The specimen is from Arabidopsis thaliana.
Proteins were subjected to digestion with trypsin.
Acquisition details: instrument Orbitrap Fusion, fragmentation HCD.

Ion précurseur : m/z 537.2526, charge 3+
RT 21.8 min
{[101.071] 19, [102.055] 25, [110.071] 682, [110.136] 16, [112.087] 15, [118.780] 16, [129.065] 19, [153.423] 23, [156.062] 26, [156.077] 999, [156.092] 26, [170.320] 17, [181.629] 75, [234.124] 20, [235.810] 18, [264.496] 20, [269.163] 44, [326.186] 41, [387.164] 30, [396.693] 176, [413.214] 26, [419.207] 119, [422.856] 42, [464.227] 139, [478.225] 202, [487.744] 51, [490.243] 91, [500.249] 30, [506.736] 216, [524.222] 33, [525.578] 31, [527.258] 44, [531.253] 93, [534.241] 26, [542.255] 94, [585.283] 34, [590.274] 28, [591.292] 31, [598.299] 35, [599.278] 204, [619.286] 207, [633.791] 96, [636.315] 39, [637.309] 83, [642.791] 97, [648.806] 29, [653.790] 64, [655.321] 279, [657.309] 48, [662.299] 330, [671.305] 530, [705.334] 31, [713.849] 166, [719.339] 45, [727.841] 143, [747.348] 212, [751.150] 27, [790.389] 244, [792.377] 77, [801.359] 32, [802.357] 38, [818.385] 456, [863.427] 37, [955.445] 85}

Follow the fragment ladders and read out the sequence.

The 3+ precursor at m/z 537.2526 corresponds to a neutral mass of 1608.736 Da.

y series (read from the C-terminus; start 19.018, water plus a proton):
y1 156.077: +137.059 = H
y2 269.163: +113.086 = L/I
y3 326.186: +57.023 = G
y4 413.214: +87.028 = S
y5 527.258: +114.044 = N
y6 598.299: +71.041 = A
y7 655.321: +57.022 = G
y8 792.377: +137.056 = H
y9 863.427: +71.050 = A
Delta (MH+ - last y): 746.32 = an open gap

Series: b; read from: N-terminus; start: a proton (1.007):
b ion 419.207: +418.200 = an open gap
b ion 490.243: +71.036 = A
b ion 619.286: +129.043 = E
b ion 747.348: +128.062 = Q
b ion 818.385: +71.037 = A
b ion 955.445: +137.060 = H

What the steps support is [gap 418.200]AEQAHGANSGLH; they leave the rest open. L = Leu or Ile.

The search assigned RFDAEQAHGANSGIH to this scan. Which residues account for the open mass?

418.200 = RFD (calculated 418.196)
Whole peptide: calculated 1608.739 Da, measured 1608.736.

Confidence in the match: 99%
Peaks accounted for:
mz,ion
156.077,y1
110.071,imm(H)
671.305,b13²⁺
818.385,b7
662.299,b13-H2O²⁺
655.321,y7
790.389,a7
506.736,b9²⁺
747.348,b6
619.286,b5
599.278,b11²⁺
478.225,b8²⁺
396.693,y8²⁺
727.841,b14²⁺
419.207,b3
642.791,b12²⁺
633.791,b12-H2O²⁺
542.255,b10²⁺
531.253,precursor-H2O³⁺
490.243,b4
955.445,b8
637.309,y7-H2O
792.377,y8
653.790,y13²⁺
719.339,b14-NH3²⁺
269.163,y2
527.258,y5
326.186,y3
863.427,y9
598.299,y6
801.359,b7-NH3
591.292,a5
590.274,b11-H2O²⁺
413.214,y4
102.055,imm(E)
129.065,int GA
101.071,imm(Q)
112.087,imm(R-NH3)